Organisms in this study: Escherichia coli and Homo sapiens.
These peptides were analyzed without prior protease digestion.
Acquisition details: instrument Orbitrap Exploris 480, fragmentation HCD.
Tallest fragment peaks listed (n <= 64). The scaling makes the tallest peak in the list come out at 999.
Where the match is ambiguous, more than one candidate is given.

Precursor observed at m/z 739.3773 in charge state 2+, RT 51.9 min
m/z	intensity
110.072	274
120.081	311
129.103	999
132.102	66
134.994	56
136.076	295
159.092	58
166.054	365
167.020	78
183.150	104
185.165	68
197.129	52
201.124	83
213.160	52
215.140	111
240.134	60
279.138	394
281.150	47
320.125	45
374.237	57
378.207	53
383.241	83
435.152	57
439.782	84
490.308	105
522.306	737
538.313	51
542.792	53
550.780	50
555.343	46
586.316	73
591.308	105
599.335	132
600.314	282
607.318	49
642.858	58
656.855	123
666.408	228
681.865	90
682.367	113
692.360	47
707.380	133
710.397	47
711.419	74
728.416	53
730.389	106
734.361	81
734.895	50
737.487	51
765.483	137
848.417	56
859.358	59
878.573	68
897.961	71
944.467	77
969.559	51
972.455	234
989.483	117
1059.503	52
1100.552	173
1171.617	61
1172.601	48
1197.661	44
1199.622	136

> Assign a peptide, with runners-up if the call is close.
DGFDPRGNIKVLM(ox) (0.99)

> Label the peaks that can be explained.
120.081 Imm-F, 166.054 y1, 215.140 y2-CH4SO, 279.138 y2, 320.125 b3, 378.207 y3, 435.152 b4, 490.308 y9-CH4SO 2+, 522.306 y9 2+, 538.313 internal PRGNI, 550.780 b10 2+, 591.308 b11-H2O 2+, 600.314 b11 2+, 656.855 b12 2+, 666.408 internal PRGNIK, 681.865 y12 2+, 682.367 y12 2+ isotope, 707.380 parent-CH4SO 2+, 944.467 a9, 972.455 b9, 1100.552 b10, 1171.617 a11, 1199.622 b11

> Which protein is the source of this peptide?
26S proteasome regulatory subunit 7 (PSMC2, P35998, Homo sapiens), residues 307 to 319.

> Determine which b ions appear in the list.
b3, b4, b9, b10, b11 and b12.

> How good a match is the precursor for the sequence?
The calculated m/z comes out at 739.3770, for an error of +0.4 ppm.